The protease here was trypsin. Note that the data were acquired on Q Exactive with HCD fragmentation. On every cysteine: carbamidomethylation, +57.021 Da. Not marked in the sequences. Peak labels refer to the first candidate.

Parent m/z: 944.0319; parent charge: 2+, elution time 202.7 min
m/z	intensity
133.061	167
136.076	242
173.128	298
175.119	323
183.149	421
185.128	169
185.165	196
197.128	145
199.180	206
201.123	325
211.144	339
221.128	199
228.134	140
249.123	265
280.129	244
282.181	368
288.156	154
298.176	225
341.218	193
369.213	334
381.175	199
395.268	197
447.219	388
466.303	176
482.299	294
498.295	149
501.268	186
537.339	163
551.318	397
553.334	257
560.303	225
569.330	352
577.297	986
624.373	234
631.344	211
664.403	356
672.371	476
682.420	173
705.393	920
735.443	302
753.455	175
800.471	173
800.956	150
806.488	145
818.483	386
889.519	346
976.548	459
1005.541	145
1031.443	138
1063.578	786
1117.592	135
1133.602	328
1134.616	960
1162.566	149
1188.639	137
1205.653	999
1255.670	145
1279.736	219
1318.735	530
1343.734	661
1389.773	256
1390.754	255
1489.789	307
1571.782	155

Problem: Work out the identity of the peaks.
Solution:
133.061,y1
280.129,y2
381.175,y3
577.297,y5
705.393,y6
818.483,y7
889.519,y8
976.548,y9
1063.578,y10
1134.616,y11
1205.653,y12
1318.735,y13
1389.773,y14
201.123,b2
288.156,b3
498.295,b5
569.330,b6
682.420,b7
753.455,b8
1117.592,y11-NH3
551.318,b6-H2O
664.403,b7-H2O
735.443,b8-H2O
173.128,a2
183.149,int(PL-CO)
185.128,int(LA)
197.128,int(PV)
211.144,int(PL)
221.128,int(TF-CO)
249.123,int(TF)
282.181,int(PLA)
298.176,int(SPL)
369.213,int(SPLA)
395.268,int(PLAL)
466.303,int(PLALA)
537.339,int(PLALAA)

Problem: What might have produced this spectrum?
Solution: TVSPLALAASSAIKPVTFN, near certain, 99%

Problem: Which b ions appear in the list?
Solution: b2, b3, b5, b6, b7 and b8.